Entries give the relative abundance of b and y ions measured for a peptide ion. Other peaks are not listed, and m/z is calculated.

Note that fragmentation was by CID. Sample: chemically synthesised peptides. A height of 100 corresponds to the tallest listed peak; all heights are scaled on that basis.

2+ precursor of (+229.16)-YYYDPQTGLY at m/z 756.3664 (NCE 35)
(295.165, 14%) y2+
(453.234, 43%) y4+
(581.293, 57%) y5+
(678.346, 57%) y6+
(719.360, 43%) b3+
(793.373, 29%) y7+
(834.387, 100%) b4+
(1059.499, 71%) b6+
(1160.546, 43%) b7+
(1217.568, 86%) b8+

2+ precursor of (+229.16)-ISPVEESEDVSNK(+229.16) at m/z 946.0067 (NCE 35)
(343.254, 28%) b1+
(376.276, 11%) y1+
(430.286, 41%) b2+
(490.319, 13%) y2+
(527.339, 2%) b3+
(577.351, 39%) y3+
(626.407, 14%) b4+
(676.419, 100%) y4+
(731.367, 2%) y11++
(755.450, 36%) b5+
(774.883, 6%) y12++
(791.446, 30%) y5+
(884.493, 31%) b6+
(920.489, 10%) y6+
(971.525, 7%) b7+
(1007.521, 38%) y7+
(1100.567, 19%) b8+
(1136.563, 32%) y8+
(1215.594, 99%) b9+
(1265.606, 21%) y9+
(1314.663, 21%) b10+
(1364.674, 5%) y10+
(1401.695, 7%) b11+
(1461.727, 72%) y11+
(1515.738, 12%) b12+
(1548.759, 67%) y12+

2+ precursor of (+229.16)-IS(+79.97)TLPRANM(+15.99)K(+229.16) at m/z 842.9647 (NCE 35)
(343.254, 28%) b1+
(376.276, 23%) y1+
(432.750, 1%) y5++
(481.276, 2%) y6++
(489.273, 4%) b6++
(510.253, 14%) b2+
(523.311, 3%) y2+
(524.791, 2%) b7++
(537.818, 3%) y7++
(581.813, 4%) b8++
(588.342, 9%) y8++
(611.300, 9%) b3+
(637.354, 7%) y3+
(655.331, 37%) b9++
(671.841, 22%) y9++
(708.391, 20%) y4+
(724.384, 45%) b4+
(821.437, 51%) b5+
(864.492, 2%) y5+
(961.545, 100%) y6+
(977.538, 10%) b6+
(1048.575, 8%) b7+
(1074.629, 24%) y7+
(1162.618, 4%) b8+
(1175.677, 34%) y8+
(1309.654, 10%) b9+
(1342.675, 13%) y9+

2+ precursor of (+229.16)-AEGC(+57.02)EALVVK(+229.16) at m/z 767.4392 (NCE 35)
(301.207, 18%) b1+
(376.276, 100%) y1+
(430.250, 21%) b2+
(444.292, 5%) y6++
(475.344, 37%) y2+
(487.271, 8%) b3+
(524.307, 3%) y7++
(552.818, 3%) y8++
(574.413, 24%) y3+
(617.339, 8%) y9++
(647.302, 13%) b4+
(687.497, 24%) y4+
(776.345, 16%) b5+
(847.382, 47%) b6+
(887.576, 18%) y6+
(960.466, 37%) b7+
(1047.607, 5%) y7+
(1059.534, 42%) b8+
(1104.628, 24%) y8+
(1158.603, 45%) b9+
(1233.671, 32%) y9+

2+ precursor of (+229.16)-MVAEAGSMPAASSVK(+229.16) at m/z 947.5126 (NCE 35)
(361.211, 12%) b1+
(376.276, 14%) y1+
(460.279, 15%) b2+
(475.344, 6%) y2+
(531.316, 15%) b3+
(562.376, 8%) y3+
(649.408, 14%) y4+
(660.359, 47%) b4+
(682.358, 1%) y12++
(717.877, 1%) y13++
(720.445, 9%) y5+
(731.396, 21%) b5+
(788.417, 18%) b6+
(791.482, 6%) y6+
(875.449, 38%) b7+
(888.535, 100%) y7+
(1006.490, 19%) b8+
(1019.576, 15%) y8+
(1103.543, 2%) b9+
(1106.608, 10%) y9+
(1163.629, 34%) y10+
(1174.580, 7%) b10+
(1234.666, 26%) y11+
(1245.617, 5%) b11+
(1332.649, 5%) b12+
(1363.709, 12%) y12+
(1419.681, 4%) b13+
(1434.746, 19%) y13+
(1518.749, 6%) b14+
(1533.814, 8%) y14+

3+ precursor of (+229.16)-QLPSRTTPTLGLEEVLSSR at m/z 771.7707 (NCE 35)
(262.151, 2%) y2+
(349.183, 4%) y3+
(358.229, 27%) b1+
(406.253, 7%) b5++
(456.777, 2%) b6++
(462.267, 8%) y4+
(466.756, 3%) y8++
(471.313, 32%) b2+
(495.267, 1%) y9++
(507.301, 7%) b7++
(555.827, 4%) b8++
(561.336, 32%) y5+
(568.366, 5%) b3+
(602.333, 3%) y11++
(606.351, 14%) b9++
(650.859, 5%) y12++
(655.398, 6%) b4+
(662.893, 19%) b10++
(690.378, 28%) y6+
(691.404, 39%) b11++
(701.383, 7%) y13++
(747.946, 21%) b12++
(751.907, 30%) y14++
(811.499, 3%) b5+
(812.467, 48%) b13++
(819.421, 19%) y7+
(829.957, 3%) y15++
(873.473, 5%) y16++
(876.988, 100%) b14++
(912.546, 11%) b6+
(922.000, 54%) y17++
(926.523, 55%) b15++
(932.505, 13%) y8+
(978.542, 50%) y18++
(983.065, 28%) b16++
(989.526, 35%) y9+
(1013.594, 5%) b7+
(1026.581, 10%) b17++
(1070.097, 19%) b18++
(1102.610, 11%) y10+
(1203.658, 5%) y11+
(1211.695, 2%) b9+
(1300.711, 19%) y12+
(1381.800, 3%) b11+
(1401.758, 4%) y13+
(1494.884, 2%) b12+
(1502.806, 3%) y14+
(1852.038, 1%) b15+

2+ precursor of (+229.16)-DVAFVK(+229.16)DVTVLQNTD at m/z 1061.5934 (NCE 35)
(345.197, 10%) b1+
(444.266, 10%) b2+
(477.194, 2%) y4+
(515.303, 14%) b3+
(590.278, 5%) y5+
(617.366, 47%) b7++
(662.371, 28%) b4+
(666.900, 26%) b8++
(681.377, 5%) y10++
(689.346, 10%) y6+
(717.424, 43%) b9++
(730.912, 10%) y11++
(761.440, 17%) b5+
(766.958, 69%) b10++
(790.394, 7%) y7+
(804.446, 3%) y12++
(823.500, 52%) b11++
(839.964, 3%) y13++
(887.529, 79%) b12++
(889.463, 29%) y8+
(944.551, 52%) b13++
(995.075, 100%) b14++
(1004.490, 62%) y9+
(1118.697, 24%) b6+
(1233.724, 55%) b7+
(1332.793, 19%) b8+
(1361.747, 12%) y10+
(1433.840, 12%) b9+
(1460.816, 16%) y11+
(1532.909, 21%) b10+
(1607.884, 3%) y12+
(1645.993, 14%) b11+
(1678.921, 3%) y13+
(1774.052, 3%) b12+
(1777.990, 9%) y14+

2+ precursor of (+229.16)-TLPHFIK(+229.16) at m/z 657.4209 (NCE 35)
(331.218, 30%) b1+
(339.710, 1%) b4++
(376.276, 24%) y1+
(387.247, 5%) y4++
(435.774, 4%) y5++
(444.302, 48%) b2+
(489.360, 20%) y2+
(492.316, 1%) y6++
(541.355, 1%) b3+
(636.428, 25%) y3+
(678.414, 9%) b4+
(773.487, 10%) y4+
(825.482, 12%) b5+
(870.540, 100%) y5+
(938.566, 12%) b6+
(983.624, 9%) y6+

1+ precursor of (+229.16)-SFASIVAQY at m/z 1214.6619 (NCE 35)
(464.271, 8%) b2+
(535.308, 15%) b3+
(622.340, 36%) b4+
(735.424, 62%) b5+
(834.492, 100%) b6+
(905.529, 76%) b7+
(1033.588, 93%) b8+

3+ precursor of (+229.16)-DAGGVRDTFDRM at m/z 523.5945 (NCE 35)
(306.159, 21%) y2+
(345.197, 17%) b1+
(393.227, 7%) b6++
(416.234, 2%) b2+
(421.186, 5%) y3+
(450.740, 21%) b7++
(470.719, 5%) y7++
(473.256, 7%) b3+
(501.264, 2%) b8++
(530.277, 7%) b4+
(548.764, 2%) y9++
(568.255, 5%) y4+
(574.799, 7%) b9++
(577.275, 7%) y10++
(612.793, 31%) y11++
(629.346, 7%) b5+
(632.312, 100%) b10++
(669.302, 10%) y5+
(710.363, 2%) b11++
(784.329, 19%) y6+
(785.447, 10%) b6+

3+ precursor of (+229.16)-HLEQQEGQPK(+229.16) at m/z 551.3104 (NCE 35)
(237.168, 6%) y2++
(369.211, 2%) b4++
(376.276, 5%) y1+
(433.240, 8%) b5++
(458.258, 1%) y6++
(473.328, 71%) y2+
(480.313, 3%) b2+
(497.761, 35%) b6++
(522.288, 2%) y7++
(526.272, 11%) b7++
(590.301, 100%) b8++
(601.387, 3%) y3+
(609.356, 4%) b3+
(638.828, 1%) b9++
(658.409, 10%) y4+
(737.414, 3%) b4+
(787.451, 2%) y5+
(865.473, 2%) b5+
(994.516, 1%) b6+
(1051.537, 2%) b7+
(1179.596, 2%) b8+

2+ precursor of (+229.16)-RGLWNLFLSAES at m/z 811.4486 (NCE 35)
(386.271, 1%) b1+
(443.293, 1%) b2+
(485.295, 9%) b6++
(506.246, 1%) y5+
(556.377, 3%) b3+
(558.829, 23%) b7++
(615.371, 26%) b8++
(653.314, 2%) y6+
(658.887, 21%) b9++
(694.406, 22%) b10++
(742.456, 4%) b4+
(758.927, 100%) b11++
(766.398, 2%) y7+
(856.499, 5%) b5+
(969.583, 7%) b6+
(1066.520, 1%) y9+
(1116.652, 9%) b7+
(1229.736, 6%) b8+
(1316.768, 2%) b9+
(1387.805, 2%) b10+